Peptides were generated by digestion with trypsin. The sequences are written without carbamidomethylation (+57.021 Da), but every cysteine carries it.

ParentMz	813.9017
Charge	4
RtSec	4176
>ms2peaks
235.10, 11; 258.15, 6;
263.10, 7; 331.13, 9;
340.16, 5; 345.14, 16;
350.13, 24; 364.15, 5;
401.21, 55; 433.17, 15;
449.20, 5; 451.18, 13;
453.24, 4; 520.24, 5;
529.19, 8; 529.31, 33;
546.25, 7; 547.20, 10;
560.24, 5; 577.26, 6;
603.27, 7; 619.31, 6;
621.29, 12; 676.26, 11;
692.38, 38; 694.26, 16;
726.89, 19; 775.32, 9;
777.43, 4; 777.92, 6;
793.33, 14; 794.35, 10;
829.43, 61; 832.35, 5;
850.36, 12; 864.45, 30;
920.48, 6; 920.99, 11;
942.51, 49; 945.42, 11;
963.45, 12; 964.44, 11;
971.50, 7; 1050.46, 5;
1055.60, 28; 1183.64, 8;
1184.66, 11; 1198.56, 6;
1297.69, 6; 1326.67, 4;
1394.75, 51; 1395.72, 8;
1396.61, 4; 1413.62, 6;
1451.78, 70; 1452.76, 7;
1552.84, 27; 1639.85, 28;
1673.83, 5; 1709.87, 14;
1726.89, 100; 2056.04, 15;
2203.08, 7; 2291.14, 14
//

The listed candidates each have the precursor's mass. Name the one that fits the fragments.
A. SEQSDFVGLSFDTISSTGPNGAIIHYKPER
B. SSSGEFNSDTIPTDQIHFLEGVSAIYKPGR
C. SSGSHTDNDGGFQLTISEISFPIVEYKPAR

Select A (SEQSDFVGLSFDTISSTGPNGAIIHYKPER).

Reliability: 99%
Peak annotations: int(GLS) at 258.15, int(DF) at 263.10, int(QSD) at 331.13, int(PNGA) at 340.16, b3 at 345.14, int(SDF) at 350.13, int(FDT) at 364.15, y3 at 401.21, int(SDFV) at 449.20, int(SFDT) at 451.18, b5-H2O at 529.19, y4 at 529.31, b5 at 547.20, b6-H2O at 676.26, y5 at 692.38, b6 at 694.26, b7-H2O at 775.32, b7 at 793.33, y6 at 829.43, b8-H2O at 832.35, b8 at 850.36, y17 2+ at 920.48, y7 at 942.51, b9-H2O at 945.42, b9 at 963.45, b10 at 1050.46, y8 at 1055.60, y10 at 1183.64, y11 at 1297.69, y12 at 1394.75, b13-NH3 at 1396.61, b13 at 1413.62, y13 at 1451.78, y14 at 1552.84, y15 at 1639.85, y16-NH3 at 1709.87, y16 at 1726.89, y19 at 2056.04, y20 at 2203.08